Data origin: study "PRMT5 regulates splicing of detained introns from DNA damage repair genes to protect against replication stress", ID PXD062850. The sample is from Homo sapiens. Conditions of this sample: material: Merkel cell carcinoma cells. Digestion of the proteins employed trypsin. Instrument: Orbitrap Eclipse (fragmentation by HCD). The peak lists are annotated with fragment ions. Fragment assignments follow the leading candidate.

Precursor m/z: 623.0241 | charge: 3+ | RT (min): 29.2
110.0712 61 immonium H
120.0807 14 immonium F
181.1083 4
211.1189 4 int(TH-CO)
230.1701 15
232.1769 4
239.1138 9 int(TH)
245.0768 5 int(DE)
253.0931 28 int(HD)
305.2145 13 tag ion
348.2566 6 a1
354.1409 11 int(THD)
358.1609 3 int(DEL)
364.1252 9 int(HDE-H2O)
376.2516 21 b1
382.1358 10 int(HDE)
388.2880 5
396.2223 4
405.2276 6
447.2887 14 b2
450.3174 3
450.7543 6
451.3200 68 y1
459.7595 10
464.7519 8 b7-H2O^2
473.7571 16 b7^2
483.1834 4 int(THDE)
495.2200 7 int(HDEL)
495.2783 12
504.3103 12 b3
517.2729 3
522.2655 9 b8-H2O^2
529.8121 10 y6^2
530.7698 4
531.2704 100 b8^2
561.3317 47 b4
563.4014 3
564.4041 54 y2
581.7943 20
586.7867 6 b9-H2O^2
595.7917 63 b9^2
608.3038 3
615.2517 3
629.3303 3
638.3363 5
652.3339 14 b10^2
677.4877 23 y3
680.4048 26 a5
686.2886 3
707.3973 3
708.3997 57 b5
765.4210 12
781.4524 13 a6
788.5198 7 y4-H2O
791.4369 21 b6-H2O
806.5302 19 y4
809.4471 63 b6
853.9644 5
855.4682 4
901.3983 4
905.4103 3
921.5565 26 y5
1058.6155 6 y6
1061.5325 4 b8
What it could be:
1. (+304.21)-AAGGFTHDELLK(+304.21) | 0.99
Mods: a TMTpro tag on the N-terminus and a TMTpro tag on K12
Chemical formula: C72[13C]14H137N17[15N]4O24
Theoretical neutral mass: 1866.0496 Da
Mass error: +0.4 ppm
Explained intensity: 86%
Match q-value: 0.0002
Organism: Homo sapiens
Precursor neutral mass: 1866.050 Da